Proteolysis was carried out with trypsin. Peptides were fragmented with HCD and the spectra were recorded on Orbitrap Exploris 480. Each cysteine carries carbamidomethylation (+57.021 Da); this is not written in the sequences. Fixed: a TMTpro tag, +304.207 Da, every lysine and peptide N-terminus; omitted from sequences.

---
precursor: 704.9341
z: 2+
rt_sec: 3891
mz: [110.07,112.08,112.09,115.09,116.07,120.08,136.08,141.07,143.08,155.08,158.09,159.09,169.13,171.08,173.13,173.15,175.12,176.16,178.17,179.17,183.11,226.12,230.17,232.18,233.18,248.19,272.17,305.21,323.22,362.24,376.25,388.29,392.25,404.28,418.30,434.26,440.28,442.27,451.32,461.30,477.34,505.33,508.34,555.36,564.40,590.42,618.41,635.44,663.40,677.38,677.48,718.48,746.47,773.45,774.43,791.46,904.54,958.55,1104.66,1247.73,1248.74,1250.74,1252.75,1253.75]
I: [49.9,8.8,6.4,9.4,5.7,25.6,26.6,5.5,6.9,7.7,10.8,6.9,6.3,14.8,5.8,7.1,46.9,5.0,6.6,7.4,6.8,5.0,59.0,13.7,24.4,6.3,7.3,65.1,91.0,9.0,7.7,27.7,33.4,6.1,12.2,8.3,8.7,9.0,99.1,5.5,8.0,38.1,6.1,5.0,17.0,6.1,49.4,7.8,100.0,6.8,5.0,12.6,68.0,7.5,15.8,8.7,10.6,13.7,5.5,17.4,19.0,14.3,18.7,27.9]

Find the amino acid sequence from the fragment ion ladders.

Precursor at m/z 704.9341 and 2+, hence neutral mass 1407.854 Da.

y-ion series, C-terminus onward, starting at 19.018 (water plus a proton):
y1 451.32: +432.30 = K(+304.21)
y3 663.40: +212.08 = a gap (could be D + P, in either order)
y4 791.46: +128.06 = Q
y5 904.54: +113.08 = L/I
Interval from the last y ion to the full peptide (MH+): 504.32 = a gap (could be L/I + S, or T + V, after taking off the terminal +304.21, in either order)

Starting from a proton (1.007), the b series reads from the N-terminus:
b1 392.25: +391.24 = S with the terminal +304.21
b2 505.33: +113.08 = L/I
b3 618.41: +113.08 = L/I
b4 746.47: +128.06 = Q
b6 958.55: +212.08 = a gap (could be D + P, in either order)
From: last b ion; to: whole peptide (MH+ - H2O); difference: 432.30 = K(+304.21)

So far the sequence reads SLLQ[212.08 Da]K, with masses in place of the unread parts. Read L as L or I.

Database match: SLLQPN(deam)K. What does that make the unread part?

PN(deam) accounts for the 212.08 gap (calc. 212.080).
Peptide mass: 1407.858 Da (calculated).

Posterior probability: 0.98
Explained peaks: 451.32 = y1, 663.40 = y3, 791.46 = y4, 904.54 = y5, 392.25 = b1, 505.33 = b2, 618.41 = b3, 746.47 = b4, 958.55 = b6, 773.45 = y4-H2O, 774.43 = y4-NH3, 477.34 = a2, 590.42 = a3, 718.48 = a4, 305.21 = intact tag